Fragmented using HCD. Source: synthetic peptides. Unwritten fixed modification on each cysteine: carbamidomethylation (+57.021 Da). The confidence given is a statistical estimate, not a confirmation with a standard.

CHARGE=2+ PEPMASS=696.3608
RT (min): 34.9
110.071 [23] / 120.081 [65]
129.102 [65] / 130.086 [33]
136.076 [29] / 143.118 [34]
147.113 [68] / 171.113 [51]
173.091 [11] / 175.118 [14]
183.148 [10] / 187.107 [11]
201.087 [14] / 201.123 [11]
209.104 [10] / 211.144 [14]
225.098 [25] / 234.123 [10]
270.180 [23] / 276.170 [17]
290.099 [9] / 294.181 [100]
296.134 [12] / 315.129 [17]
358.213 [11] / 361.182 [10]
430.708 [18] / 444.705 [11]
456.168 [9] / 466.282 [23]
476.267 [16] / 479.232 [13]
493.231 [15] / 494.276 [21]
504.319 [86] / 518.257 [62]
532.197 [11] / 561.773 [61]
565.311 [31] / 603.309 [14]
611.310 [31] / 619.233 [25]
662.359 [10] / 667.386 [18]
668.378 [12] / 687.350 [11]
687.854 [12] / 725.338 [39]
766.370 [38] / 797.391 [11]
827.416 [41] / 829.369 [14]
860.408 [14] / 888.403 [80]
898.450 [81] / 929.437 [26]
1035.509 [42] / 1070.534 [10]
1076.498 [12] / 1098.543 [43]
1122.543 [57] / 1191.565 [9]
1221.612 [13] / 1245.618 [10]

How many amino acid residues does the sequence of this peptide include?
Peptide length = 12 residues.

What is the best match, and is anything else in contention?
GLVSHACYPLFK
Posterior probability: 0.99
Other possibilities: none found

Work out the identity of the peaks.
294.181 y2
504.319 y4
898.450 y7
888.403 b8
147.113 y1
120.081 imm F
129.102 y1-H2O
518.257 y8²⁺
561.773 y9²⁺
1122.543 y9
171.113 b2
1098.543 b10
1035.509 y8
827.416 y6
725.338 b7
143.118 a2
130.086 y1-NH3
611.310 y10²⁺
565.311 b6
136.076 imm Y
225.098 int. SH
270.180 b3
110.071 imm H
494.276 b5
667.386 y5
276.170 y2-H2O
476.267 b5-H2O
493.231 b9²⁺
860.408 a8
211.144 int. PL
1221.612 y10
687.854 p-NH3²⁺
296.134 int. SHA
687.350 p-H2O²⁺
358.213 int. PLF
532.197 int. HACY
187.107 int. VS
444.705 b8²⁺
209.104 int. HA
183.148 int. PL-CO
1245.618 b11
456.168 int. SHAC